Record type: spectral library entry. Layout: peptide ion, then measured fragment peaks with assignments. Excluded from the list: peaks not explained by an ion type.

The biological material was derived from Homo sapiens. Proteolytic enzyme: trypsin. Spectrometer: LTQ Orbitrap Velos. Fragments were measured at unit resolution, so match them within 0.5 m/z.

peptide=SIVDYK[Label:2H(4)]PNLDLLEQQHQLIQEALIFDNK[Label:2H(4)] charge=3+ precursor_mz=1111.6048
	527.16: 125 y4
	528.26: 43 y4 M+1
	578.17: 50 b5
	640.27: 72 y5
	753.35: 47 y6
	824.34: 63 y7
	906.05: 79 y15-H2O++
	949.63: 61 b16++
	953.36: 56 y8
	973.80: 282 y24+++
	979.57: 51 y16++
	1013.58: 125 b17++
	1045.11: 320 y26+++
	1070.08: 139 b18++
	1081.49: 96 y9
	1092.66: 134 y18++
	1149.48: 88 b10
	1190.68: 83 b20++
	1194.48: 93 y10
	1195.49: 64 y10 M+1
	1246.27: 67 b21-H2O++
	1290.72: 127 b22++ or y11-NH3
	1303.28: 129 y22-H2O++
	1307.53: 90 y11
	1312.17: 999 y22++
	1347.71: 220 b23++ or a12
	1378.70: 162 y23++
	1403.71: 354 b24++
	1459.85: 102 y24++
	1476.87: 58 a13
	1477.77: 86 b25++
	1504.69: 54 b13
	1517.24: 96 y25++
	1534.78: 272 b26++
	1566.76: 46 y26++
Conf.: high